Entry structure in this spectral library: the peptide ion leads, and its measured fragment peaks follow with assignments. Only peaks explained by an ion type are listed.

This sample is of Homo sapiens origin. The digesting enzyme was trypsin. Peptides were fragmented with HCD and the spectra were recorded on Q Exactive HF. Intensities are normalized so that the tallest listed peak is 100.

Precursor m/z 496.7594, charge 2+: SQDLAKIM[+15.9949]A
198.087  18 = b2-H2O+
199.072  21 = b2-NH3+
216.098  100 = b2+
237.090  31 = y2+
314.098  22 = b3-NH3+
331.126  48 = b3+
350.174  32 = y3+
478.269  41 = y4+
549.305  45 = y5+
777.418  23 = y7+
How sure: firm